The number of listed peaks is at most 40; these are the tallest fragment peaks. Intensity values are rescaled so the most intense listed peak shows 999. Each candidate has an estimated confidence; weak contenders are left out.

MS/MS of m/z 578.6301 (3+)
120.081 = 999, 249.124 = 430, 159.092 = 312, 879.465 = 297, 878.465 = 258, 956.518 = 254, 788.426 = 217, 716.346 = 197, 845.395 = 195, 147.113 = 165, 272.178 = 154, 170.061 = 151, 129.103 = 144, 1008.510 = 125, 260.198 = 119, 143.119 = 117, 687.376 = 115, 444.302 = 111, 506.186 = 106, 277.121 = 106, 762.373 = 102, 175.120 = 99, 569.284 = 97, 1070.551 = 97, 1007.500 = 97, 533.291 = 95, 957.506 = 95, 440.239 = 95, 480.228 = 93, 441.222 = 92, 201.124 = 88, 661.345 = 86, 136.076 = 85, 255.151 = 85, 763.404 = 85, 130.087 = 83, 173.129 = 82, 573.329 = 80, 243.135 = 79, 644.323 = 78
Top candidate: EEVVTVETWQEGSLK (confidence 0.90)
Modifications: none
Monoisotopic mass: 1732.8519 Da
Mass error: +9.5 ppm
Cleavages seen: 4 of 14
Observed mass: 1732.868 Da
Order taken from the database: E1-W9, E11-S13
Peak identities: 147.113 y1 | 260.198 y2 | 533.291 y5 | 661.345 y6 | 129.103 y1-H2O | 130.087 y1-NH3 | 644.323 y6-NH3 | 159.092 W immonium

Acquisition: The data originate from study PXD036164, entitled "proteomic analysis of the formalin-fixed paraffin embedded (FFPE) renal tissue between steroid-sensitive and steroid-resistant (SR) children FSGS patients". The sample under study is from Homo sapiens. Sample conditions: material: kidney biopsy, formalin-fixed paraffin-embedded; clinical group: focal segmental glomerulosclerosis (children). Protein digestion was performed with trypsin. Acquisition details: instrument Q Exactive HF, fragmentation HCD.